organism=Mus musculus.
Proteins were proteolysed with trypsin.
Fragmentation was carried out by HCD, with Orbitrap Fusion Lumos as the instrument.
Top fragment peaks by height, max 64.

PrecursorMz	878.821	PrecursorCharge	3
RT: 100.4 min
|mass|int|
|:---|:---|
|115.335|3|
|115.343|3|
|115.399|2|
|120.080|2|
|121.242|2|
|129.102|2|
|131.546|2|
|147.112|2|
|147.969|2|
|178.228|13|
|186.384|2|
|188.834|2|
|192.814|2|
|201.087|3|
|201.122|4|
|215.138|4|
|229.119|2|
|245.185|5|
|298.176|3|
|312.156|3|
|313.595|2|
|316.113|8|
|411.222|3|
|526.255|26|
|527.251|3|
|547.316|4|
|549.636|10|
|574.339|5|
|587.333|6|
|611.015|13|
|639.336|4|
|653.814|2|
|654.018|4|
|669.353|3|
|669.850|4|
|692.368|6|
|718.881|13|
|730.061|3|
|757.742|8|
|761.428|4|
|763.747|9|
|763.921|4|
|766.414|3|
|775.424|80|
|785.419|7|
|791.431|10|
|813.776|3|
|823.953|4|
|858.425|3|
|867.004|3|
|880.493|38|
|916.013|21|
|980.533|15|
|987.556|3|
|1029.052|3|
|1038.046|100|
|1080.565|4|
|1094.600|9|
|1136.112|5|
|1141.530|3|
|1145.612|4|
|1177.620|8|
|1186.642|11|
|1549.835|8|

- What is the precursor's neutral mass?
  Evaluating 3 × (m/z − 1.00728) gives 2633.441 Da.

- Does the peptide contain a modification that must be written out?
  No modifications to list.

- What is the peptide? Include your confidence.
  FAQKVPTAHLEDVLPLAEDITTIL
Confidence in the match: 99%
Not ruled out: none close

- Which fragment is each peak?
  245.185 (y2), 574.339 (b5), 980.533 (b9), 547.316 (b10^2+), 669.353 (b12^2+), 718.881 (b13^2+), 1549.835 (b14), 775.424 (b14^2+), 823.953 (b15^2+), 880.493 (b16^2+), 916.013 (b17^2+), 1038.046 (b19^2+), 1094.600 (b20^2+), 766.414 (b14-18^2+), 1029.052 (b19-18^2+), 1136.112 (b21-18^2+), 1186.642 (b22-18^2+), 201.087 (internal-AE), 201.122 (internal-DI-28), 215.138 (internal-IT), 229.119 (internal-DI), 298.176 (internal-VPT), 316.113 (internal-AED), 411.222 (internal-PLAE), 526.255 (internal-PLAED), 639.336 (internal-PLAEDI), 120.080 (imm F), 669.850 (b12^2+ isotope)

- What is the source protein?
  Vitamin D-binding protein (GC, Q3MHN5, Bos taurus), residues 239 to 262.

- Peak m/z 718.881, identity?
  What appears at m/z 718.881 is b13^2+, namely the first 13 residues (FAQKVPTAHLEDV), charge 2+.

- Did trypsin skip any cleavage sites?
  Total missed: 1 (after K4).

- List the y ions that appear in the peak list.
  y2.